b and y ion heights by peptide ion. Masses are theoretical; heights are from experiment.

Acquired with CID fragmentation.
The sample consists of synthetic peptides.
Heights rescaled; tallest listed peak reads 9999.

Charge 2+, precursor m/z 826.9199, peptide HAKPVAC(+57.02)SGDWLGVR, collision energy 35
331.2088 = 200 <y3+>
337.1983 = 900 <b3+>
444.2929 = 100 <y4+>
533.3195 = 200 <b5+>
604.3566 = 300 <b6+>
630.3722 = 3401 <y5+>
658.8244 = 1300 <y12++>
661.8192 = 100 <b12++>
690.3299 = 100 <b13++>
722.8719 = 8300 <y13++>
739.8641 = 200 <b14++>
745.3992 = 200 <y6+>
758.3904 = 1500 <y14++>
764.3872 = 300 <b7+>
802.4206 = 300 <y7+>
851.4193 = 200 <b8+>
889.4526 = 600 <y8+>
1023.4677 = 1700 <b10+>
1049.4833 = 900 <y9+>
1120.5204 = 1200 <y10+>
1219.5889 = 300 <y11+>
1316.6416 = 9999 <y12+>
1322.6310 = 100 <b12+>
1444.7366 = 900 <y13+>
1478.7209 = 300 <b14+>

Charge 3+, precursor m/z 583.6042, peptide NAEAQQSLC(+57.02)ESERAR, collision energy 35
186.0873 = 600 <b2+>
315.1299 = 600 <b3+>
386.1670 = 200 <b4+>
454.2061 = 200 <y7++>
510.7482 = 300 <y8++>
554.2642 = 600 <y9++>
618.3318 = 1500 <y5+>
682.3228 = 1999 <y11++>
717.8413 = 3701 <y12++>
782.3626 = 9999 <y13++>
817.8812 = 400 <y14++>

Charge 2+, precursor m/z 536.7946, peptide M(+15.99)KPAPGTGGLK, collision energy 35
276.1376 = 1800 <b2+>
399.2294 = 200 <y9++>
444.2275 = 300 <b4+>
629.3617 = 900 <y7+>
700.3988 = 200 <y8+>
797.4516 = 9999 <y9+>
926.4764 = 200 <b10+>

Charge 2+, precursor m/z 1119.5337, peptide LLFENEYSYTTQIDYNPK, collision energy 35
358.2085 = 1100 <y3+>
374.2438 = 200 <b3+>
503.2864 = 500 <b4+>
521.2719 = 1700 <y4+>
617.3293 = 300 <b5+>
636.2988 = 4899 <y5+>
746.3719 = 1200 <b6+>
749.3828 = 3200 <y6+>
868.3941 = 100 <y14++>
877.4414 = 2800 <y7+>
909.4352 = 1500 <b7+>
932.9154 = 200 <y15++>
978.4891 = 5898 <y8+>
996.4673 = 1100 <b8+>
1006.4496 = 2900 <y16++>
1062.9917 = 600 <y17++>
1079.5367 = 9999 <y9+>
1159.5306 = 1600 <b9+>
1242.6001 = 7597 <y10+>
1260.5782 = 900 <b10+>
1329.6321 = 8300 <y11+>
1361.6260 = 600 <b11+>
1489.6846 = 1400 <b12+>
1492.6954 = 5898 <y12+>
1602.7687 = 1800 <b13+>
1621.7380 = 1300 <y13+>
1717.7955 = 900 <b14+>
1735.7810 = 1000 <y14+>
1864.8236 = 400 <y15+>
1880.8589 = 1200 <b15+>
1994.9019 = 1200 <b16+>

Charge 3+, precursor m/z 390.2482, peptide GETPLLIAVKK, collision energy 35
187.0713 = 1300 <b2+>
223.1603 = 200 <y4++>
279.7023 = 300 <y5++>
288.1190 = 300 <b3+>
374.2762 = 200 <y3+>
441.3128 = 2199 <y8++>
445.3133 = 800 <y4+>
491.8366 = 9999 <y9++>
558.3973 = 200 <y5+>

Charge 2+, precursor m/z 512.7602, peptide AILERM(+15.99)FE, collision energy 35
148.0604 = 200 <y1+>
185.1284 = 1899 <b2+>
295.1288 = 1200 <y2+>
298.2125 = 900 <b3+>
299.6363 = 300 <y4++>
365.6995 = 200 <b6++>
420.6996 = 9999 <y6++>
427.2551 = 700 <b4+>
439.2336 = 1600 <b7++>
442.1642 = 700 <y3+>
477.2417 = 700 <y7++>
583.3562 = 600 <b5+>
598.2654 = 1800 <y4+>
727.3079 = 3899 <y5+>
730.3916 = 1700 <b6+>
840.3920 = 9599 <y6+>
877.4600 = 2500 <b7+>

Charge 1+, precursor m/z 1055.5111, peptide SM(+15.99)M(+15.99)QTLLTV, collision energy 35
382.1101 = 100 <b3+>
510.1687 = 1200 <b4+>
611.2164 = 1100 <b5+>
674.4083 = 200 <y6+>
724.3004 = 4099 <b6+>
821.4437 = 600 <y7+>
837.3845 = 9999 <b7+>
938.4322 = 7797 <b8+>